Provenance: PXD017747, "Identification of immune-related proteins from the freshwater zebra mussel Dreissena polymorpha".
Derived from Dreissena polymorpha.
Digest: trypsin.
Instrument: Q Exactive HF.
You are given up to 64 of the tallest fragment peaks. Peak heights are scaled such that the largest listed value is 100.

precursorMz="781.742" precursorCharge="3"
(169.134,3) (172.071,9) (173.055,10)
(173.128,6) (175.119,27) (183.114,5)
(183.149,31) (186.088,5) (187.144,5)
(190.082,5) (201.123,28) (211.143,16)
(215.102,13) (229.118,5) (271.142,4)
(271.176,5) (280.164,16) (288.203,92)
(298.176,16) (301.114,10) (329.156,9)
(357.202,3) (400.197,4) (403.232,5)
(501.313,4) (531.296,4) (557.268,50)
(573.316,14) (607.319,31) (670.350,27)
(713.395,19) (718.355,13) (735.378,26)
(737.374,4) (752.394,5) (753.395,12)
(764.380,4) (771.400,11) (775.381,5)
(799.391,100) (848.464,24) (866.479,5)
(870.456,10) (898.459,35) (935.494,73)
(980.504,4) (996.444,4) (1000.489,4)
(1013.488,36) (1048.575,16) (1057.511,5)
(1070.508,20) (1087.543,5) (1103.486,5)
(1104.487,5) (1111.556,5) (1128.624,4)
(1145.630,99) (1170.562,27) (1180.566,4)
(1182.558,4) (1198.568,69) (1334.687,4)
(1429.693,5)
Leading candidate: RGDLDLEVDGQPLSLQGFDLR
Probability: 90%
PTMs: none | Elemental formula: C101H163N29O35 | Calculated monoisotopic mass: 2342.1866 Da | Matched intensity: 84% | Bonds covered: 16 of 20 | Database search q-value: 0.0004 | Source protein: Sushi, von Willebrand factor type A, EGF and pentraxin domain-containing protein 1 (DPMN_082572, A0A9D3Y9H7) | Organism: Dreissena polymorpha
Interpreted peaks: 173.055 [int. GD] | 173.128 [int. LS-CO] | 175.119 [y1] | 183.114 [int. LS-H2O] | 183.149 [int. PL-CO] | 186.088 [int. GQ] | 201.123 [int. LS] | 211.143 [int. PL] | 215.102 [int. VD] | 229.118 [int. DL] | 271.176 [y2-NH3] | 280.164 [int. PLS-H2O] | 288.203 [y2] | 298.176 [int. PLS] | 301.114 [int. DGQ] | 329.156 [b3] | 400.197 [b7++] | 403.232 [y3] | 557.268 [b5] | 573.316 [y10++] | 607.319 [y5] | 670.350 [b6] | 718.355 [y6-NH3] | 735.378 [y6] | 771.400 [a7] | 799.391 [b7] | 848.464 [y7] | 898.459 [b8] | 935.494 [y8] | 1013.488 [b9] | 1048.575 [y9] | 1070.508 [b10] | 1145.630 [y10] | 1180.566 [b11-H2O] | 1198.568 [b11]